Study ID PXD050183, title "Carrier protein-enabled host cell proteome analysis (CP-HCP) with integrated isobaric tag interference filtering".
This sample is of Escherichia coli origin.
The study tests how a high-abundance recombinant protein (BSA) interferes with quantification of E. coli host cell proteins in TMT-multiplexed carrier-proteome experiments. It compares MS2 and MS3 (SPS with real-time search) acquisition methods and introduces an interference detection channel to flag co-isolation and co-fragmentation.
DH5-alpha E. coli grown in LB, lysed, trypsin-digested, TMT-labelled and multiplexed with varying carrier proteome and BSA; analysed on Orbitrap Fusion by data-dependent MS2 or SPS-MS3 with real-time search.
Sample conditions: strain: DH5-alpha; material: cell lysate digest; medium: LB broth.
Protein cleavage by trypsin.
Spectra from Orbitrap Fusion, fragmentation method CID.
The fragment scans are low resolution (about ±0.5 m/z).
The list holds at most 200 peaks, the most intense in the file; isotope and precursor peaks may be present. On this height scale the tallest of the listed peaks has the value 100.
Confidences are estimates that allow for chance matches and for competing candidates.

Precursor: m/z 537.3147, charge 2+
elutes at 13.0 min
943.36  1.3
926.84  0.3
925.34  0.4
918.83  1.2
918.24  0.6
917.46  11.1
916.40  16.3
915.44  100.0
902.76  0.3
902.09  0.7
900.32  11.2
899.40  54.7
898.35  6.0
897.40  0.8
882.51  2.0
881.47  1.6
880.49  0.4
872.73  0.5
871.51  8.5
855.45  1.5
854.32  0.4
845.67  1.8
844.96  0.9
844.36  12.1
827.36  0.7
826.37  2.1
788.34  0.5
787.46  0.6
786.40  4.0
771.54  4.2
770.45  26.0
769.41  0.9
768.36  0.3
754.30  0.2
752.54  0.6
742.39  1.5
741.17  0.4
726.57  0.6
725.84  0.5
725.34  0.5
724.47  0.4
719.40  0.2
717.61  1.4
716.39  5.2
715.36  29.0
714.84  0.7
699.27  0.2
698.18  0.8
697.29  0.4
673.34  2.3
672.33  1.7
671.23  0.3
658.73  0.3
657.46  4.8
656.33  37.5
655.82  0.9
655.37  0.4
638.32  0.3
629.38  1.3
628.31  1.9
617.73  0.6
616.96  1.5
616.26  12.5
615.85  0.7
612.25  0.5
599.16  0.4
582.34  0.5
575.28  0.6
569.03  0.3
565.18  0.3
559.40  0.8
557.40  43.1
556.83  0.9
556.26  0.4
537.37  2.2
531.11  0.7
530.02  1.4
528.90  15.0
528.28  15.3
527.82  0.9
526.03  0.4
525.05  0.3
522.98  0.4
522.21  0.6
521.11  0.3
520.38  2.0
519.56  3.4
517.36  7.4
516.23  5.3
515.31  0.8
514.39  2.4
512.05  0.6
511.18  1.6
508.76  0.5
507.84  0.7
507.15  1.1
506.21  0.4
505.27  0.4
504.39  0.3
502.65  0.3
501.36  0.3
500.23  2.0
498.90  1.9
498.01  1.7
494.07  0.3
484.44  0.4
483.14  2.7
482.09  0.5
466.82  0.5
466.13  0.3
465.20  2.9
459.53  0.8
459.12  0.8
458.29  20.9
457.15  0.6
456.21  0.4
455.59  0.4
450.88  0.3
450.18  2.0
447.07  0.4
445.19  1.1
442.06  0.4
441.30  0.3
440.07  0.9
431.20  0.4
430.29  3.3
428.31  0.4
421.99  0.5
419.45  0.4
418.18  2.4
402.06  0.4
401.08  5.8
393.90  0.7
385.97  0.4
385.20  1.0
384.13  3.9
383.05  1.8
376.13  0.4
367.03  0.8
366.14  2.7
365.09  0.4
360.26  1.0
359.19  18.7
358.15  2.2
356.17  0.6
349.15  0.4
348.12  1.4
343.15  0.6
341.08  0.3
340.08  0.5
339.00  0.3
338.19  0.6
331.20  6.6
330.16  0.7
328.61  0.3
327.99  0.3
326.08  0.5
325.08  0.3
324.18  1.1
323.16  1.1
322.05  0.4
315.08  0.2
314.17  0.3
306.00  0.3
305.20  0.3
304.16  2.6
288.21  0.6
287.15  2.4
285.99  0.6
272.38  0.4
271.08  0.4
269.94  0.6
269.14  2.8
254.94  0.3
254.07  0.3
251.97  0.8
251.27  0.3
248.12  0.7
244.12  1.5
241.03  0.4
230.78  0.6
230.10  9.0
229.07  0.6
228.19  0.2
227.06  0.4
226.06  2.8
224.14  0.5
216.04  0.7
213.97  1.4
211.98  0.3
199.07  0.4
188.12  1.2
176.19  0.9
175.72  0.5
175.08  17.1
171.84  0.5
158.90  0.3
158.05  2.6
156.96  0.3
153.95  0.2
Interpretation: [+229.1629]-EVVVNER
Assignment confidence: almost certain, 99%
Mods: a TMT 6/10/11-plex tag on the N-terminus | Elemental formula: C43[13C]4H81N12[15N]O15 | Mass error: +6.4 ppm | Matched intensity: 53% | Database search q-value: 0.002 | Protein match: DNA-binding protein H-NS (hns, P0ACG0) | Position in protein: 34-40 | Protein's organism: Escherichia coli | Residues whose order the peaks leave open: none
Marked peaks: 158.05 y1-NH3, 175.08 y1, 287.15 y2-NH3, 304.16 y2, 331.20 a1, 358.15 y6++, 359.19 b1, 360.26 b1 iso1, 401.08 y3-NH3, 402.06 y3-NH3 iso1, 418.18 y3, 430.29 a2, 458.29 b2, 459.12 b2 iso1, 517.36 y4, 528.28 parent-H2O++, 557.40 b3, 616.26 y5, 656.33 b4, 657.46 b4 iso1, 715.36 y6, 716.39 y6 iso1, 770.45 b5, 771.54 b5 iso1, 871.51 a6, 899.40 b6, 900.32 b6 iso1